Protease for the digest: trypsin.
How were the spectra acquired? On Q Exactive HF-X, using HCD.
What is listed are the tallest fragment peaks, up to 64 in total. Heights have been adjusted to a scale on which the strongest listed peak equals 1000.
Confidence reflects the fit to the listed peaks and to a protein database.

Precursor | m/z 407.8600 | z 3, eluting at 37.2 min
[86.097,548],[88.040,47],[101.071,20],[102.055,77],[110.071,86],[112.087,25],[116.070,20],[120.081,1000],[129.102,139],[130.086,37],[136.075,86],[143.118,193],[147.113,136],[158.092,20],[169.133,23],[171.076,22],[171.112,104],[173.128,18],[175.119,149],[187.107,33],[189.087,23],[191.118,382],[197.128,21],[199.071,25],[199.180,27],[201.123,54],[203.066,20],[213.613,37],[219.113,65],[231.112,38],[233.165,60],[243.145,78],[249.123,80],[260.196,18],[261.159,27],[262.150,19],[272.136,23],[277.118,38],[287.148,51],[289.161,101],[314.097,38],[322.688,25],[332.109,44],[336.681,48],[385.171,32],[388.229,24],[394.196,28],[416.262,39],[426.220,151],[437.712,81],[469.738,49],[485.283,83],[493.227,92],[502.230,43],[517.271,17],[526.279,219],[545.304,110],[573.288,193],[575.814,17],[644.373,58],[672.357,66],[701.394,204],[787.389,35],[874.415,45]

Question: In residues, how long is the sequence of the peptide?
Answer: Residues: 10.

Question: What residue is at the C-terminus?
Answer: Arginine (R)

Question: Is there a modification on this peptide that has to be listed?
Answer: The answer is no.

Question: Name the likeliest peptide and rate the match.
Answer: AFESDVFHNR
Match probability: 99%
Other candidates: none in contention

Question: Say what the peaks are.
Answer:
y1: 175.119
y2: 289.161
y3: 426.220
y3 2+: 213.613
y4: 573.288
y4 2+: 287.148
y5: 672.357
y5 2+: 336.681
y6: 787.389
y6 2+: 394.196
y7: 874.415
y7 2+: 437.712
y8 2+: 502.230
b2: 219.113
y1-NH3: 158.092
y2-NH3: 272.136
y8-H2O 2+: 493.227
a2: 191.118
internal SD: 203.066
internal FE-CO: 249.123
internal FE: 277.118
internal ESD-H2O: 314.097
internal ESD: 332.109
imm. D: 88.040
imm. E: 102.055
imm. H: 110.071
imm. R-NH3: 112.087
imm. F: 120.081

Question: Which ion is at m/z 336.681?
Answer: Ion: y5 2+. m/z: 336.681. Corresponds to the last 5 residues (VFHNR), charge 2+.

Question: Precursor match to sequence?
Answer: Taking 407.8598 as the calculated m/z, the error equals +0.6 ppm.